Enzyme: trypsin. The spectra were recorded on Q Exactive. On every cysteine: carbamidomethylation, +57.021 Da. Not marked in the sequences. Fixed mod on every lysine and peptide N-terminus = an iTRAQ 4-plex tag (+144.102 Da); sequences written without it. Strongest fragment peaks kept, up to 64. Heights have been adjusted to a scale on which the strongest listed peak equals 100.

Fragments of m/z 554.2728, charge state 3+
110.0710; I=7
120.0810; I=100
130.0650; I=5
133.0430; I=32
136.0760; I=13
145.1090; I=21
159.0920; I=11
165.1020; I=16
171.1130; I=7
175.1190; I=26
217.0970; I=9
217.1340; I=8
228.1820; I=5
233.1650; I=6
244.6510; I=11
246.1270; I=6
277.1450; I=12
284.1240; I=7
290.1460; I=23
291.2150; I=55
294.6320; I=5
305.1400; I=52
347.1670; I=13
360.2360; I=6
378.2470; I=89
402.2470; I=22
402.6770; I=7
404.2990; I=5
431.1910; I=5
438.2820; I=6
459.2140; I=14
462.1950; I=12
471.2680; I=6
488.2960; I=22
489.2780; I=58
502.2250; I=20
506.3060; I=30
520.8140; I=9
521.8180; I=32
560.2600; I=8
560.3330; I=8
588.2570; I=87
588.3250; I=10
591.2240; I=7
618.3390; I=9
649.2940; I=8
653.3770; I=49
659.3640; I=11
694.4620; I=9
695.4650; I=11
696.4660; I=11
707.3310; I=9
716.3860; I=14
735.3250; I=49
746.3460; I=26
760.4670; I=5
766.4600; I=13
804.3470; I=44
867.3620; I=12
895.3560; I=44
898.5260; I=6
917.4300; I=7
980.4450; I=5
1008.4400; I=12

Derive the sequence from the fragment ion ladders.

Neutral mass 1659.797 Da (precursor m/z 554.2728, 3+).

Start at 19.018 (water plus a proton) and follow the y series from the C-terminus:
y1 291.2150: +272.1972 = K(+144.10)
y2 378.2470: +87.0320 = S
y3 506.3060: +128.0590 = Q
y4 653.3770: +147.0710 = F
y5 766.4600: +113.0830 = L/I
Delta mass, final y ion to intact peptide (MH+): 894.34 = residues left unassigned

b ions read from the N-terminal end; the starting point is a proton (1.007):
b1 305.1400: +304.1327 = C(+57.02) with the terminal +144.10
b3 459.2140: +154.0740 = a gap that fits G + P (order open)
b4 588.2570: +129.0430 = E
b5 735.3250: +147.0680 = F
b6 895.3560: +160.0310 = C(+57.02)
b7 1008.4400: +113.0840 = L/I

Putting the steps together: C<154.0740>EFCLFQSK. This is not a full sequence. I and L are not distinguished.

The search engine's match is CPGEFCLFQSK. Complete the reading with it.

154.0740: PG, 154.074 by calculation
The whole peptide comes to 1659.799 Da, against 1659.797 measured.

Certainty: very strong
Peak labels:
120.0810  F immonium
133.0430  C(cam) immonium
145.1090  intact tag
244.6510  y3-H2O²⁺
277.1450  a1
284.1240  int(PGE)
291.2150  y1
305.1400  b1
360.2360  y2-H2O
378.2470  y2
431.1910  int(PGEF)
459.2140  b3
488.2960  y3-H2O
489.2780  y3-NH3
506.3060  y3
560.2600  a4
588.2570  b4
591.2240  int(PGEFC)
653.3770  y4
707.3310  a5
735.3250  b5
766.4600  y5
867.3620  a6
895.3560  b6
980.4450  a7
1008.4400  b7